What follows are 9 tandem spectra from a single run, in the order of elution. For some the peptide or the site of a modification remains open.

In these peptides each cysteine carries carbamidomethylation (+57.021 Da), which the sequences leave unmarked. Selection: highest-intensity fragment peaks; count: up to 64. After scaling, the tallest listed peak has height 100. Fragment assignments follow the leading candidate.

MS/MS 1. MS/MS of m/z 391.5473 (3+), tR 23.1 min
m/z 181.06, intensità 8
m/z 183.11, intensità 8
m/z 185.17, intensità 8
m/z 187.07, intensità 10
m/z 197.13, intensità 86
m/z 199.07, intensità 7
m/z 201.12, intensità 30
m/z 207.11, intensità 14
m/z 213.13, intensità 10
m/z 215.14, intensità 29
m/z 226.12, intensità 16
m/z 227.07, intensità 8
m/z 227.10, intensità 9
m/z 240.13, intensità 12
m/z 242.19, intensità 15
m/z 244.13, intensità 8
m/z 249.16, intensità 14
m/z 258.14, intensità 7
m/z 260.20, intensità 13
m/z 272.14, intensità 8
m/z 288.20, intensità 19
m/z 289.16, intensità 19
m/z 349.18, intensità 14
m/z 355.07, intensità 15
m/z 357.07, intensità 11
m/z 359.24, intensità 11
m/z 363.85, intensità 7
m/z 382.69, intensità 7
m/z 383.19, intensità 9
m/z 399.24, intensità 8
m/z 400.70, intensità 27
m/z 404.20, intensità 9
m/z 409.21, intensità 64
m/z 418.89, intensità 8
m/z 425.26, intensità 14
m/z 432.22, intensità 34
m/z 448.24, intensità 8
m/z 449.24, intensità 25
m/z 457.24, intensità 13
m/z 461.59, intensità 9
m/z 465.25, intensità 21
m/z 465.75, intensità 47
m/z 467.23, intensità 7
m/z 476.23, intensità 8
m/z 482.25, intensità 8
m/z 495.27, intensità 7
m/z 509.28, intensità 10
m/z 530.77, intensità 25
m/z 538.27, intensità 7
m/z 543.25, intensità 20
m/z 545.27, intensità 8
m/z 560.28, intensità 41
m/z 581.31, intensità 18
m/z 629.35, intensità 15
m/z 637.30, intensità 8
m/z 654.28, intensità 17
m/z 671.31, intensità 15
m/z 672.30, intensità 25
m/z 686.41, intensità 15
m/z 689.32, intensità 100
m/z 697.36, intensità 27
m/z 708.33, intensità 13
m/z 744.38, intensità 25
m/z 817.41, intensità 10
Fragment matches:
289.16 → y2 +NR
432.22 → y3 +E(+14.02)
560.28 → y4 +Q
689.32 → y5 +E
817.41 → y6 +K
409.21 → y6^2
465.75 → y7^2 +L
272.14 → y2-NH3
543.25 → y4-NH3
671.31 → y5-H2O
672.30 → y5-NH3
400.70 → y6-NH3^2
457.24 → y7-NH3^2
215.14 → a2
Candidate sequences:
  EILKEQE(+14.02)NR - 90%

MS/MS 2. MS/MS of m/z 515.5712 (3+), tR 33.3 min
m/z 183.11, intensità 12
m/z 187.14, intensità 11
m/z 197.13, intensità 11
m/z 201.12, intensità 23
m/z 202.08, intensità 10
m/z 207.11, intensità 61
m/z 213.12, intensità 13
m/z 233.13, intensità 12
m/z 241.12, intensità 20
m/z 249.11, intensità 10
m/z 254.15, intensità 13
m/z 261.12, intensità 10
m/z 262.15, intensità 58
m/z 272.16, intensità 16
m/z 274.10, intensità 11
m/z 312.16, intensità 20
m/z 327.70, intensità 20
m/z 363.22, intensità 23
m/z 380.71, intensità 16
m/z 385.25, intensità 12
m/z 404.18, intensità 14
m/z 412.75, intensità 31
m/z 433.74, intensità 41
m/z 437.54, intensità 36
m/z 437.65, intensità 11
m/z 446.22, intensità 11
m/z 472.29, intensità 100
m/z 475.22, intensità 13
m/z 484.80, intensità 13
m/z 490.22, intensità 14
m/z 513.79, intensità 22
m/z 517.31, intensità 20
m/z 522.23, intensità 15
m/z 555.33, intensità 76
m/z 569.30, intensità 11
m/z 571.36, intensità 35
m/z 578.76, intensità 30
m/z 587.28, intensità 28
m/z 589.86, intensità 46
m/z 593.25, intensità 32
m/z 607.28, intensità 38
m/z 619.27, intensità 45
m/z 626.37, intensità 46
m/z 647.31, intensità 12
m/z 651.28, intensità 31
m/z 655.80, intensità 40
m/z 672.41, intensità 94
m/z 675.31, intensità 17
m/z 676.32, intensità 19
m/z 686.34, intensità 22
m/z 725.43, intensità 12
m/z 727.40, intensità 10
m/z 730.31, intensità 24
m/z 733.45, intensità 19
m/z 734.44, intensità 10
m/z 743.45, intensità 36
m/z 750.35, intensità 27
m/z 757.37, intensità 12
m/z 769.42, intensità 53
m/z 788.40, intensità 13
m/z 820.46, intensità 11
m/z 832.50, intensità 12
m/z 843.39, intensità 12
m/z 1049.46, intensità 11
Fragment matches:
262.15 → y2 +SR
593.25 → y5 +SED
730.31 → y6 +H
843.39 → y7 +L
578.76 → y10^2 +PSE
607.28 → y11^2 +G
655.80 → y12^2 +P
437.54 → y12^3
207.11 → a2
Candidate sequences:
  SFPGPSELHSEDSR - 99%

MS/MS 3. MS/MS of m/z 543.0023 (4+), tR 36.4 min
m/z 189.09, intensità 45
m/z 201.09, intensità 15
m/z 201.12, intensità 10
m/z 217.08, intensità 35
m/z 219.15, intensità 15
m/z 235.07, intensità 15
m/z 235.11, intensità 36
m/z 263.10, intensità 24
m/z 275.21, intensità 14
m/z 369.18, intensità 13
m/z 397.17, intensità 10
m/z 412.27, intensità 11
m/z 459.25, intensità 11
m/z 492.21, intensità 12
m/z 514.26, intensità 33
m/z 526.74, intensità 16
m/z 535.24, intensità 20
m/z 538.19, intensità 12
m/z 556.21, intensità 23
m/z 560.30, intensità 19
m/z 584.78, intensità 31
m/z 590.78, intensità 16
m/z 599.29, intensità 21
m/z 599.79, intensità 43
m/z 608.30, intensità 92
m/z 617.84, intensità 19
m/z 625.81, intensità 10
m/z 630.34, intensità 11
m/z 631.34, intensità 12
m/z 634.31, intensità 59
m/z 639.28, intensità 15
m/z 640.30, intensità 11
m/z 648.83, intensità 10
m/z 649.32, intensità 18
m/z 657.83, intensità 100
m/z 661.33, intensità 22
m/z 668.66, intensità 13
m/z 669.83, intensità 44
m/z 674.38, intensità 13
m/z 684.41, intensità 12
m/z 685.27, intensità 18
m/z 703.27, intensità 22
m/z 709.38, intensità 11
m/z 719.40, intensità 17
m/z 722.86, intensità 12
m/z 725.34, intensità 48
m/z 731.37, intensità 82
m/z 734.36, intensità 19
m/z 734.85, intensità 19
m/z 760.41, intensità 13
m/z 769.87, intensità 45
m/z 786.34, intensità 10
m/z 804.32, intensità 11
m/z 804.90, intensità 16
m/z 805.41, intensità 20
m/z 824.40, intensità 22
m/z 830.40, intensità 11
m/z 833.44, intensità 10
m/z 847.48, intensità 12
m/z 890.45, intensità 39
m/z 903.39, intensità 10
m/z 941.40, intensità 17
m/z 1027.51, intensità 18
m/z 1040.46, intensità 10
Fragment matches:
459.25 → y3 +FHR
560.30 → y4 +T
890.45 → y8
1027.51 → y9 +H
514.26 → y9^2
634.31 → y11^2 +PE(+14.02)
669.83 → y12^2 +A
734.36 → y13^2 +E
769.87 → y14^2 +A
217.08 → b2 +SE
189.09 → a2
369.18 → internal AEAP
734.85 → y13^2 iso1
Candidate sequences:
  SEEDGLAEAPE(+14.02)HGTTATFHR - 90%

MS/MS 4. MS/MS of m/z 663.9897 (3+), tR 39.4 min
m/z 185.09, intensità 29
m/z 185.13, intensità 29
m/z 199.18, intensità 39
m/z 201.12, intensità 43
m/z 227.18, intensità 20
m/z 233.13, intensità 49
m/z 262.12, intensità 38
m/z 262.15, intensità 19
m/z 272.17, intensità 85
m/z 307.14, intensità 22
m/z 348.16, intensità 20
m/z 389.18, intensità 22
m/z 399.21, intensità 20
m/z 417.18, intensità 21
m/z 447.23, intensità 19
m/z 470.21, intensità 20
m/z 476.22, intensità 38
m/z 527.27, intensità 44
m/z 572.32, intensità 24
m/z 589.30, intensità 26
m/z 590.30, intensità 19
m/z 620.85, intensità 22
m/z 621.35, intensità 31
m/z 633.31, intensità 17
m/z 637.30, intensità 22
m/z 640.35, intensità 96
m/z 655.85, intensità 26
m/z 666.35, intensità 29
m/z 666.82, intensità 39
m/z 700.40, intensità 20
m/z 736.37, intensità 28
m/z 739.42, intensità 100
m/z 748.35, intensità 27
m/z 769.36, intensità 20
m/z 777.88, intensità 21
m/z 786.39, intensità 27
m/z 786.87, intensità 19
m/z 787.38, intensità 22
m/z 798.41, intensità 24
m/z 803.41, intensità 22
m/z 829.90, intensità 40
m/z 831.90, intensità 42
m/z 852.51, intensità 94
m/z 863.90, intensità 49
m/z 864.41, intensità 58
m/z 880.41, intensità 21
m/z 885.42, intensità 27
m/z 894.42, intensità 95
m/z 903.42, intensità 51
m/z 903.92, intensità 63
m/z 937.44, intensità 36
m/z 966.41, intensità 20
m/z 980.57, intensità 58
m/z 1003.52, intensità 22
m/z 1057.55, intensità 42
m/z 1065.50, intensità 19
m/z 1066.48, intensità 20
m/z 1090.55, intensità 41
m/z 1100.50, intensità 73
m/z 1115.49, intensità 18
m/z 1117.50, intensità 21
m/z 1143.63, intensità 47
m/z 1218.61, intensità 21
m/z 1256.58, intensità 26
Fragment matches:
447.23 → y3 +YHK
803.41 → y6 +QEV
1003.52 → y8 +SL
1090.55 → y9 +S
1218.61 → y10 +Q
903.42 → y17^2
185.13 → b2 +AI
903.92 → y17^2 iso1
Candidate sequences:
  AIGS(+27.99)ASEGAQSSLQEVYHK - 20%
  AIGSAS(+27.99)EGAQSSLQEVYHK - 20%
Same sequence; the site is what is uncertain.

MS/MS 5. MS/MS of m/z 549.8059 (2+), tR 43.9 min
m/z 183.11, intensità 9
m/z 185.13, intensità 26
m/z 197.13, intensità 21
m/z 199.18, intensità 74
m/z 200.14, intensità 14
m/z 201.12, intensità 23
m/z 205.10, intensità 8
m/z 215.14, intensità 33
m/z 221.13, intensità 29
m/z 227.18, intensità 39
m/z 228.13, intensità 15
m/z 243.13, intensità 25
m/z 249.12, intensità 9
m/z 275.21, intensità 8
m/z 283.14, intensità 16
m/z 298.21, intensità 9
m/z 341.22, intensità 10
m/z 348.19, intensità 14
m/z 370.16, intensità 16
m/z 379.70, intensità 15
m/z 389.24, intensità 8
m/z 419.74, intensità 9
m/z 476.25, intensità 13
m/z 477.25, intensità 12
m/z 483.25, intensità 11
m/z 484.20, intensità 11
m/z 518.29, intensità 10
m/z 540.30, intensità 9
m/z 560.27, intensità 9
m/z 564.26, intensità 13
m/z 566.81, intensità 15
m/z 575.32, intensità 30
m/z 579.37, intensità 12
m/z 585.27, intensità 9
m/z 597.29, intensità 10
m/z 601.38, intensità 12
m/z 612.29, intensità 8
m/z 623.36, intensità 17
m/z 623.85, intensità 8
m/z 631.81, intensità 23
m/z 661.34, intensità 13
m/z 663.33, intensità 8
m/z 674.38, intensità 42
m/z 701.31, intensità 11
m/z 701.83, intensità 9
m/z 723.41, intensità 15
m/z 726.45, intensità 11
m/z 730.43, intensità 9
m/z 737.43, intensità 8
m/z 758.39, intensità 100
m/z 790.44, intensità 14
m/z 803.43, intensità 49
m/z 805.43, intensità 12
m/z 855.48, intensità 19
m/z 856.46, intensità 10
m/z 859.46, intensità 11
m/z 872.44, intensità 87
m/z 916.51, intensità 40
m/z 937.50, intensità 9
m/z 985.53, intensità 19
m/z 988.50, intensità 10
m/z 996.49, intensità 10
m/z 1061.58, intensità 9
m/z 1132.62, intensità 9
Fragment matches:
389.24 → y3 +IEK
518.29 → y4 +E
661.34 → y5 +E(+14.02)
758.39 → y6 +P
379.70 → y6^2
872.44 → y7 +N
985.53 → y8 +L
227.18 → b2 +IL
341.22 → b3 +N
199.18 → a2
370.16 → internal PE(+14.02)E
483.25 → internal PE(+14.02)EI
612.29 → internal PE(+14.02)EIE
Candidate sequences:
  ILNPE(+14.02)EIEK - 80%
  ILNPEE(+14.02)IEK - 10%
Same sequence; the site is what is uncertain.

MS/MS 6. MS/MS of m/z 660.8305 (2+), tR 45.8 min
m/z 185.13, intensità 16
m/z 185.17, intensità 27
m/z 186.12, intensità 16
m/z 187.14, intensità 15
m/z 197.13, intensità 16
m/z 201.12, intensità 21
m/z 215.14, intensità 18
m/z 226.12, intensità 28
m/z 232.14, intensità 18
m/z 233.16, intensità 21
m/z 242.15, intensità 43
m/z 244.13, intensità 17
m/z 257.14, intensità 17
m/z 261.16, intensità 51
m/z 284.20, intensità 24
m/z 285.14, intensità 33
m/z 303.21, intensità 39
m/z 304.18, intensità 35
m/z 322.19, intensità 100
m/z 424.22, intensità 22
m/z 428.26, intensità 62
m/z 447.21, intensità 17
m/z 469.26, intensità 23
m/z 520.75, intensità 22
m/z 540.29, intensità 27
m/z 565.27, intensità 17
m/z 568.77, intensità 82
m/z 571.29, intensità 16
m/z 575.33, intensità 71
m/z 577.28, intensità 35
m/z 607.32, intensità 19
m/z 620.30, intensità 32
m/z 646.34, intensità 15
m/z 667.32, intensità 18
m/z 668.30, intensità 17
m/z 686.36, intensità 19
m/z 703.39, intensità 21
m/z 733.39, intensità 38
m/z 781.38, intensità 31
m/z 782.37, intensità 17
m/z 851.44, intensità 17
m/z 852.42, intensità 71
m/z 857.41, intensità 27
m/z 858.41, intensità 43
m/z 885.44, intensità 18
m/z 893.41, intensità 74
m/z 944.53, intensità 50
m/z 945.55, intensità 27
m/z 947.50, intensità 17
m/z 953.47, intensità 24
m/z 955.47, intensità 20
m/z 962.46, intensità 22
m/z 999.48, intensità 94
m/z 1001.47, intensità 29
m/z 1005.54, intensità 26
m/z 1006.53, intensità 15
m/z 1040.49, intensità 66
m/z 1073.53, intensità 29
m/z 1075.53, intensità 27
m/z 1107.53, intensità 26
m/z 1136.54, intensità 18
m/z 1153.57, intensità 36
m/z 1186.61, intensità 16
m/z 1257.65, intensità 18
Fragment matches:
261.16 → y2 +NK
424.22 → y3 +Y
668.30 → y5 +S(+27.99)E
781.38 → y6 +I
852.42 → y7 +A
999.48 → y8 +F
1136.54 → y9 +H
568.77 → y9^2
185.13 → b2 +AL
322.19 → b3 +H
469.26 → b4 +F
540.29 → b5 +A
244.13 → y2-NH3
304.18 → b3-H2O
Candidate sequences:
  ALHFAIS(+27.99)EYNK - 85%

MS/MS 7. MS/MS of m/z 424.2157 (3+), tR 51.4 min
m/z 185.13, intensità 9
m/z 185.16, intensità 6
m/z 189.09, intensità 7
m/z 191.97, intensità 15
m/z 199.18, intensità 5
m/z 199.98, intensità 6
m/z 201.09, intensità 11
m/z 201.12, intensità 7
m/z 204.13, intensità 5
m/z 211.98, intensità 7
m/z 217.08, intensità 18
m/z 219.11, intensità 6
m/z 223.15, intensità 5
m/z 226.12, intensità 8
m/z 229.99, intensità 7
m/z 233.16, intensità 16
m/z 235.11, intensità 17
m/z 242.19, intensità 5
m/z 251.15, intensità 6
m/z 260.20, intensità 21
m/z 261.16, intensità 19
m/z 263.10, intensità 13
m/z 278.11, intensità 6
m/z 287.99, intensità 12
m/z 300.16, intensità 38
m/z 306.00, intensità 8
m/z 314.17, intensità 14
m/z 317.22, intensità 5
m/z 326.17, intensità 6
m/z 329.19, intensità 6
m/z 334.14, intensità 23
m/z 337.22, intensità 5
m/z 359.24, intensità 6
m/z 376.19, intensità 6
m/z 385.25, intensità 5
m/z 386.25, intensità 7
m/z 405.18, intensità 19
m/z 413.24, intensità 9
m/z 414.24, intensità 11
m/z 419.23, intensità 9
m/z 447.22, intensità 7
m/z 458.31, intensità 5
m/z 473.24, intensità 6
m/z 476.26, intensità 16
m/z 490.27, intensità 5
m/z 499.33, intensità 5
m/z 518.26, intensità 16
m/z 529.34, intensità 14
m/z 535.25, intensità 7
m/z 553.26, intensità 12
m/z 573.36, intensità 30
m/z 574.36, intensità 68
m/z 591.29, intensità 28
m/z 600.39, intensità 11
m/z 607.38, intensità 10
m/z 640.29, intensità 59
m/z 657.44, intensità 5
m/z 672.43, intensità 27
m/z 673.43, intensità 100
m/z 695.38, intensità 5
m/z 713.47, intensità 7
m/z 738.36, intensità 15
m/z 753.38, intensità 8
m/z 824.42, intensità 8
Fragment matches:
261.16 → y2 +NK
553.26 → y4 +EY
640.29 → y5 +S
753.38 → y6 +I
824.42 → y7 +A
185.13 → b2 +AL
300.16 → b3 +D
447.22 → b4 +F
518.26 → b5 +A
535.25 → y4-H2O
419.23 → a4
490.27 → a5
334.14 → internal DFA
376.19 → internal LDF
Candidate sequences:
  ALDFAISEYNK - 99%

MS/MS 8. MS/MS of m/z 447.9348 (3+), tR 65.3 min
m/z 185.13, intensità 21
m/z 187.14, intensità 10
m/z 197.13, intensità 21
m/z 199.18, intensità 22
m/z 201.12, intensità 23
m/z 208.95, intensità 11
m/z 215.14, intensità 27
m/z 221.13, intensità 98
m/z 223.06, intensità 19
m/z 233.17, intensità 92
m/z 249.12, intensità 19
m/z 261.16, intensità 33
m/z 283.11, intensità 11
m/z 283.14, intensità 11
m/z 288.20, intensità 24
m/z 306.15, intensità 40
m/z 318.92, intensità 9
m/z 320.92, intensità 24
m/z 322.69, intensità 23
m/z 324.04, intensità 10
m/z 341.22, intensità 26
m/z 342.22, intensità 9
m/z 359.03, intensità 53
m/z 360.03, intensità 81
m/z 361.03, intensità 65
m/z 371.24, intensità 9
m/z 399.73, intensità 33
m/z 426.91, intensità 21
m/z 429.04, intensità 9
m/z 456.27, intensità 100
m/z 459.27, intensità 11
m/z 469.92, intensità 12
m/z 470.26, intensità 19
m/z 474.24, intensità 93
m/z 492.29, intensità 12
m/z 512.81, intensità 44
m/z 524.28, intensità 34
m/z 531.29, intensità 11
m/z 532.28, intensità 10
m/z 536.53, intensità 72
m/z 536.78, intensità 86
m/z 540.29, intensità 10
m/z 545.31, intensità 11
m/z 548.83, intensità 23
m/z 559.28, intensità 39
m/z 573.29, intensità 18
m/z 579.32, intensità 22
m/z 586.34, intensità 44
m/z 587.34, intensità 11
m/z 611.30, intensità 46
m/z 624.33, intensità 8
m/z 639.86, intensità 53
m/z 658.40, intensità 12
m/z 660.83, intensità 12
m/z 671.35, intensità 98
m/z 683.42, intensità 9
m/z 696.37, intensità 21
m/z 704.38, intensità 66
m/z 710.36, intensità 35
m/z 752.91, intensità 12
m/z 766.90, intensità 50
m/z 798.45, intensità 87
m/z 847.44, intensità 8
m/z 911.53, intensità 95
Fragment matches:
288.20 → y2 +LR
683.42 → y6
342.22 → y6^2
798.45 → y7 +D
399.73 → y7^2
911.53 → y8 +I
456.27 → y8^2
512.81 → y9^2 +I
586.34 → y10^2 +F
283.14 → internal D(-18.01)KG
Candidate sequences:
  GLFIIDD(-18.01)KGILR - 75%
  GLFIID(-18.01)DKGILR - 10%
Same sequence; the site is what is uncertain.

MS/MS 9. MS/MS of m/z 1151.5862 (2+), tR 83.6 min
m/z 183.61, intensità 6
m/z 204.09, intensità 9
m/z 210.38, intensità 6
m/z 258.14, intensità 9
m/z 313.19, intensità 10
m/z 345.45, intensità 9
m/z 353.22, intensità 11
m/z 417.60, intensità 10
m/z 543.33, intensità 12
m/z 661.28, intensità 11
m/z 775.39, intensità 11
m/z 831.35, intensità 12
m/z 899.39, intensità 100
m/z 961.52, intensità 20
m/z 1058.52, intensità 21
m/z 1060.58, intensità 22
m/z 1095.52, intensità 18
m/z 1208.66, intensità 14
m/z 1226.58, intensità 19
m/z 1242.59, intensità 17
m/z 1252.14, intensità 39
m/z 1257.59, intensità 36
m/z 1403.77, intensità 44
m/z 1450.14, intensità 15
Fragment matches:
899.39 → y8
1095.52 → y10 +PV
1242.59 → y11 +F
258.14 → b3 +SLG
961.52 → b9
1060.58 → b10 +V
1403.77 → b13 +FPV
353.22 → b4-H2O
Candidate sequences:
  SLGLPENHIVFPVPID(-18.01)QCIDG - 20%
  SLGLPENHIVFPVPIDQCID(-18.01)G - 20%
Same sequence; the site is what is uncertain.

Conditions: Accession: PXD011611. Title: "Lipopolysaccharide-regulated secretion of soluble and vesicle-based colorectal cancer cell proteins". Taxonomy: Homo sapiens. Six colorectal cancer cell lines were exposed to lipopolysaccharide or left untreated to mimic perioperative bacterial product exposure. Their secretomes were split into soluble and extracellular vesicle fractions and profiled by label-free proteomics. The sample: health: colorectal cancer. The enzyme used for digestion was trypsin. Instrument used: Q Exactive. Fragmentation used: HCD.